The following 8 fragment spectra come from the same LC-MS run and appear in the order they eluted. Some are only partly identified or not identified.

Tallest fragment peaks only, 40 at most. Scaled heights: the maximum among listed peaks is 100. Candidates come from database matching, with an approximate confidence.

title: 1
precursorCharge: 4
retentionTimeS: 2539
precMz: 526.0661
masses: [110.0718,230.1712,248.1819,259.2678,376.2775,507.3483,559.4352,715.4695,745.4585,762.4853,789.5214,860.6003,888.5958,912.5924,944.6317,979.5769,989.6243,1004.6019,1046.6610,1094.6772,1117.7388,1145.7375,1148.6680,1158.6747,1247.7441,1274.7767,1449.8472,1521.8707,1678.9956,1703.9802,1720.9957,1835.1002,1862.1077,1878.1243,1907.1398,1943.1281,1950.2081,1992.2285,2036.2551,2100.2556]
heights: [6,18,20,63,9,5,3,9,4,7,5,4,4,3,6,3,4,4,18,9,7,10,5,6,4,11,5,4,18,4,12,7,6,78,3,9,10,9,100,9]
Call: (tmt)-K(tmt)TTVTGVEM(ox)FRK(tmt) picked at isotope +1, probability 80% / none of these, probability 20%
Assignments:
b6 1046.6610
tag ion 230.1712
b8 1274.7767
b7 1145.7375
y1 376.2775
p 2100.2556
a7 1117.7388
y4-64 762.4853
y8-64 1148.6680
b3 789.5214
b5 989.6243
b4 888.5958
a4 860.6003
a1 559.4352

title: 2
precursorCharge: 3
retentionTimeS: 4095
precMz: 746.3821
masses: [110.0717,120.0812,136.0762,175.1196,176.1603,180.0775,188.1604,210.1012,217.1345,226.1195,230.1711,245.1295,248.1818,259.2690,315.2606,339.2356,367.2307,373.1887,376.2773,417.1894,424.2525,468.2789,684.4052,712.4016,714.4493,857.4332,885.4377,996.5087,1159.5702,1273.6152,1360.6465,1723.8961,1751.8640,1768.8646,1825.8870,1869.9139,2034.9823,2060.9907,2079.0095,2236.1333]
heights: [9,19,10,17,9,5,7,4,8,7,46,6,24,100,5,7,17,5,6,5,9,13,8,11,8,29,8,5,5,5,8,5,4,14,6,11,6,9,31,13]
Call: (tmt)-HTPFFSNYRPQFYFR picked at isotope +1, probability 90%
Share of listed intensity explained: 48%
Cleavages seen: 5 of 14
Source protein: Elongation factor Tu (tuf, P33166)
Order taken from the database: P3-F4, F5-R9, P10-F14
Assignments:
tag ion 230.1711
y6 857.4332
imm. F 120.0812
y1 175.1196
b1 367.2307
y13 1768.8646
b2 468.2789
p 2236.1333
y14 1869.9139
b4 712.4016
imm. Y 136.0762
imm. H 110.0717
y10-17 1360.6465
a4 684.4052
a1 339.2356
y7-17 996.5087
int(PQF) 373.1887
y8-17 1159.5702
y9-17 1273.6152

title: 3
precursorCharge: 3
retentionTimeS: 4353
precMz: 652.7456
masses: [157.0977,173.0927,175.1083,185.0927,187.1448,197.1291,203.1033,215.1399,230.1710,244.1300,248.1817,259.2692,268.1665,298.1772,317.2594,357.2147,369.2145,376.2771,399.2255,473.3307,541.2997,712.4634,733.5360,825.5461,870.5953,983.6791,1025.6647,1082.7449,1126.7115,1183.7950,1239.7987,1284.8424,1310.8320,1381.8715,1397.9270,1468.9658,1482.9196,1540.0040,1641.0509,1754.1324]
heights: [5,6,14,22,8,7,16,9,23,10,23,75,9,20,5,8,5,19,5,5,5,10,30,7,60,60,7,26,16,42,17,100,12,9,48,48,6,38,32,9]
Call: TTLTAAITTVLHK(tmt)K(tmt), probability 99%
Share of listed intensity explained: 76%
Cleavages seen: 12 of 13
Source protein: Elongation factor Tu (tuf, P33166)
Order taken from the database: none
Assignments:
y7 1284.8424
y3 870.5953
y4 983.6791
y8 1397.9270
y9 1468.9658
y6 1183.7950
y10 1540.0040
y11 1641.0509
y2 733.5360
y5 1082.7449
tag ion 230.1710
b2-18 185.0927
b3-18 298.1772
y1 376.2771
b2 203.1033
a2 175.1083
int(TAA) 244.1300
y12 1754.1324
int(TL) 215.1399
int(TL-28) 187.1448
int(LTAA) 357.2147
int(TL-18) 197.1291
int(TA) 173.0927
b6-18 541.2997
b4-18 399.2255

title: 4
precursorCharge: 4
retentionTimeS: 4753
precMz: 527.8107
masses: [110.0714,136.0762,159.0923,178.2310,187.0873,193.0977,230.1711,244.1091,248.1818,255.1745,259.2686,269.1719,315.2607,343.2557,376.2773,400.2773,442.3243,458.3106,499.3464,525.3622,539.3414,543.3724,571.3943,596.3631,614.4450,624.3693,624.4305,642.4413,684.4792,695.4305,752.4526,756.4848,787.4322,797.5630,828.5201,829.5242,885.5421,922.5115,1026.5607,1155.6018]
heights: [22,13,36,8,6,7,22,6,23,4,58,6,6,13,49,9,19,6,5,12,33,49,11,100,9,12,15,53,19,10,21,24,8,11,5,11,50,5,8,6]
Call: (tmt)-LGHSYVGTEHILLGLIR picked at isotope +1, probability 99%
Share of listed intensity explained: 22%
Cleavages seen: 9 of 16
Source protein: Negative regulator of genetic competence ClpC/MecB (clpC, P37571)
Order taken from the database: V6-H10, G14-R17
Assignments:
imm. H 110.0714
tag ion 230.1711
y6 684.4792
b1 343.2557
imm. Y 136.0762
b4 624.3693
y5 571.3943
y7 797.5630
b2 400.2773
b8-18 1026.5607
b5 787.4322
b9-18 1155.6018
a1 315.2607
y4 458.3106
b3^2 269.1719

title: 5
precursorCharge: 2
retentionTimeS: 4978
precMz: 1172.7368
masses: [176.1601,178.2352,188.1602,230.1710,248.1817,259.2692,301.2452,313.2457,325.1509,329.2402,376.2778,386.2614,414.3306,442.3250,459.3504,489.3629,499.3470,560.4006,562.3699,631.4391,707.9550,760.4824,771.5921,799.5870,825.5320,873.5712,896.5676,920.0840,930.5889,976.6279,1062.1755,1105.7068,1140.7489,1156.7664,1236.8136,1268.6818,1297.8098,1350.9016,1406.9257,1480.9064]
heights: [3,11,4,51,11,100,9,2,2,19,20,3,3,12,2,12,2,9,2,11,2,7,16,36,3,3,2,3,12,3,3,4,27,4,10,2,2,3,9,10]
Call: (tmt)-VLK(tmt)PSGM(ox)LIGIEAALK(tmt) picked at isotope +1, probability 98%
Share of listed intensity explained: 56%
Cleavages seen: 11 of 15
Source protein: Uncharacterized methyltransferase YodH (yodH, O34954)
Order taken from the database: P4-M7
Assignments:
tag ion 230.1710
b3 799.5870
y1 376.2778
b1 329.2402
a3 771.5921
b2 442.3250
y2 489.3629
y7 930.5889
y4 631.4391
y13-64 1480.9064
b8-64 1236.8136
a1 301.2452
y3 560.4006
b10-64 1406.9257
y5 760.4824
y9 1156.7664
y6 873.5712
a2 414.3306

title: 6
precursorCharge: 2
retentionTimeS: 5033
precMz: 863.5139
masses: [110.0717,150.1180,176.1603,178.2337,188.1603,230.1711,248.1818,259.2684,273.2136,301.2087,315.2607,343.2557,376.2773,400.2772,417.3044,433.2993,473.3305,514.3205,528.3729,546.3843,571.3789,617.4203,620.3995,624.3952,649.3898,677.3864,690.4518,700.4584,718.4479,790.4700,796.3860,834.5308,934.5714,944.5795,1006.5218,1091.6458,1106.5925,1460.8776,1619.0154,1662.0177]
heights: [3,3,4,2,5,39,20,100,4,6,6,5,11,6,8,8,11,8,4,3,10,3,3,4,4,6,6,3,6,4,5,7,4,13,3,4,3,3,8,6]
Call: (tmt)-AVNYLTPIFTK(tmt) picked at isotope +1, probability 90%
Share of listed intensity explained: 28%
Cleavages seen: 8 of 10
Source protein: Uncharacterized protein YoeB (yoeB, O34841)
Order taken from the database: P7-I8, F9-T10
Assignments:
tag ion 230.1711
y1 376.2773
b3 514.3205
y5 834.5308
b1 301.2087
b4 677.3864
b2 400.2772
a4 649.3898
y3 624.3952
b5 790.4700
a1 273.2136

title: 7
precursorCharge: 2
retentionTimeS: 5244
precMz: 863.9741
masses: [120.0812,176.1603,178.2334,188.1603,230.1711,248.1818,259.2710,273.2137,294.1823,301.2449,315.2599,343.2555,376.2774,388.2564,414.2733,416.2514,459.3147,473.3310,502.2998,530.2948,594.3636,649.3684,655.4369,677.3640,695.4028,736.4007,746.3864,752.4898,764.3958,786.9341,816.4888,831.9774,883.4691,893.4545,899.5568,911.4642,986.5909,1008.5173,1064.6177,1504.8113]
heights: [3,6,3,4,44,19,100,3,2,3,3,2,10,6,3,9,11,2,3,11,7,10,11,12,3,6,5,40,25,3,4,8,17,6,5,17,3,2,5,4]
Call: (tmt)-WNFSFPPVM(ox)K(tmt), probability 98%
Share of listed intensity explained: 62%
Cleavages seen: 7 of 9
Source protein: FMN-dependent NADH:quinone oxidoreductase 2 (azoR2, O32224)
Order taken from the database: P7-M9
Assignments:
tag ion 230.1711
y5-64 752.4898
b4 764.3958
a5 883.4691
b5 911.4642
b3 677.3640
y4-64 655.4369
b2 530.2948
y2-64 459.3147
a3 649.3684
y1 376.2774
b1 416.2514
p-64^2 831.9774
b5-18 893.4545
a4 736.4007
a1 388.2564
b4-18 746.3864
y6-64 899.5568
y5 816.4888
a2 502.2998
imm. F 120.0812
y7-64 986.5909
b6 1008.5173
int(PPV) 294.1823

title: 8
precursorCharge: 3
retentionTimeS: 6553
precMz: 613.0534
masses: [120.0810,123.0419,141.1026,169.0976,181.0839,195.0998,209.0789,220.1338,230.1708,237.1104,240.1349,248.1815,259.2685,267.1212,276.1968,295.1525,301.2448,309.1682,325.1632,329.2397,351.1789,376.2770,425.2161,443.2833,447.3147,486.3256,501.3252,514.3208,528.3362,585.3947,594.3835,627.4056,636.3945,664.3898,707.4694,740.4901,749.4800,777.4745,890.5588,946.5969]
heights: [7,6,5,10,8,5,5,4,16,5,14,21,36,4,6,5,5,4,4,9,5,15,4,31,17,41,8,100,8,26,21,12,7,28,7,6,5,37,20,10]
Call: (tmt)-TIGYLIPAALFAK(tmt) picked at isotope +1, probability 99%
Share of listed intensity explained: 36%
Cleavages seen: 8 of 12
Source protein: 3'-5' exonuclease DinG (dinG, P54394)
Order taken from the database: T1-G3, P7-A9
Assignments:
b5 777.4745
b4 664.3898
y3 594.3835
b6 890.5588
y2 447.3147
tag ion 230.1708
y1 376.2770
int(PAA) 240.1349
y7 946.5969
b3 501.3252
imm. F 120.0810
y4 707.4694
a4 636.3945
a5 749.4800

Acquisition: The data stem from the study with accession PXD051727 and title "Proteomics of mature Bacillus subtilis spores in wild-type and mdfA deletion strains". The sample derives from Bacillus subtilis PY79. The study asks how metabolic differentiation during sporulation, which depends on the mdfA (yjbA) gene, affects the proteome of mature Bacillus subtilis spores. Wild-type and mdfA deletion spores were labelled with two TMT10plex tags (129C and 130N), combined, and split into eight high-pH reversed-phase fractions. The sample was digested using trypsin. Instrument for these spectra: Orbitrap Fusion.